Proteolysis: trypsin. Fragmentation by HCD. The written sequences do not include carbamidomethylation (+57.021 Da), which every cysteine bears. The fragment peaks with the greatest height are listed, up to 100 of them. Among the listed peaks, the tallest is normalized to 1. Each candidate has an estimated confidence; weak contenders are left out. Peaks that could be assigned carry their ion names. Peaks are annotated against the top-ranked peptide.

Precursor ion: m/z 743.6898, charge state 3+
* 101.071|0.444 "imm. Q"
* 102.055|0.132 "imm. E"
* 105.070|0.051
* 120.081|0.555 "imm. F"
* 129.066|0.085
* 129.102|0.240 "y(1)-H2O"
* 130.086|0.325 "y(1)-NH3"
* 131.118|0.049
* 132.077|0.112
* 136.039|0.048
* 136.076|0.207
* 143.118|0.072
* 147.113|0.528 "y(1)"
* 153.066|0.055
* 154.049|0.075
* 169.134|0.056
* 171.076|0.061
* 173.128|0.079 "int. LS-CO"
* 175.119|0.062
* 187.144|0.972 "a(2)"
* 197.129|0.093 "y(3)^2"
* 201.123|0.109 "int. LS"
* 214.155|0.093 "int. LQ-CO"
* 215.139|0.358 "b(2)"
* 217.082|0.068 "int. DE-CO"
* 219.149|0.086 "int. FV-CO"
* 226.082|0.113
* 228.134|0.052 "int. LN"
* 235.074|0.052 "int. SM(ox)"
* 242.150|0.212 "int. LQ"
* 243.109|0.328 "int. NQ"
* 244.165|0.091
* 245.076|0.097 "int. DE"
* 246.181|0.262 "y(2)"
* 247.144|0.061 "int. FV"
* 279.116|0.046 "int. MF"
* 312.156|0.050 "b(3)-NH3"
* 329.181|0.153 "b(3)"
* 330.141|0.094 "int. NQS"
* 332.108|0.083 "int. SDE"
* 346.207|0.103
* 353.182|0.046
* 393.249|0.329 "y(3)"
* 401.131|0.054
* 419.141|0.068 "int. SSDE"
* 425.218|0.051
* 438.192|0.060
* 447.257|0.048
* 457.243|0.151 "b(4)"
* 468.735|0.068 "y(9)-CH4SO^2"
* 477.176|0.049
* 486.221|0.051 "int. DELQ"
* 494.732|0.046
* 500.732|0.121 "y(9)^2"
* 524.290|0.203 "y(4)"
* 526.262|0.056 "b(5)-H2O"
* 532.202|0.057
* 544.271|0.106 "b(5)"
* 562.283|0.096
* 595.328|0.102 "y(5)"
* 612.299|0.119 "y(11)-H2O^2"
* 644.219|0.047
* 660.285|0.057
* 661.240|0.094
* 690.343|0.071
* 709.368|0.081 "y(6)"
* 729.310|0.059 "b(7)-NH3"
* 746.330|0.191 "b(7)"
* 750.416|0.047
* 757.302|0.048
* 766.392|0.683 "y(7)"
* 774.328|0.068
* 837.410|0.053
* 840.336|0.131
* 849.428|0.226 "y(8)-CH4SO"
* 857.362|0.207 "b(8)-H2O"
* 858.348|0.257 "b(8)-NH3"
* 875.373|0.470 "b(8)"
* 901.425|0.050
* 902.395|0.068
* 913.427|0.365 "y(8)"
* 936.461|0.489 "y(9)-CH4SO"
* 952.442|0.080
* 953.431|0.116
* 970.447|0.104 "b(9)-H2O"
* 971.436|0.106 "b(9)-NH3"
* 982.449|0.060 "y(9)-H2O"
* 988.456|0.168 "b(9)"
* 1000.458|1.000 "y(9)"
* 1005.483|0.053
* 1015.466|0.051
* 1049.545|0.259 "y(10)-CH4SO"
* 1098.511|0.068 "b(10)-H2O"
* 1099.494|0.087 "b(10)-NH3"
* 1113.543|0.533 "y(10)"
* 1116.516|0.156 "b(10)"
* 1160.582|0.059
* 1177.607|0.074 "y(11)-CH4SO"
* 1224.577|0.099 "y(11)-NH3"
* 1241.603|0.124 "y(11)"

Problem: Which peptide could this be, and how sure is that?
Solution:
  TLNQSSDELQLSM(ox)GNAMFVK	very strong, 99%

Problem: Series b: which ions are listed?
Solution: b2, b3, b4, b5, b7, b8, b9 and b10.

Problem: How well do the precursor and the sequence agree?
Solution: Against the calculated m/z of 743.6890, the error is +1.0 ppm.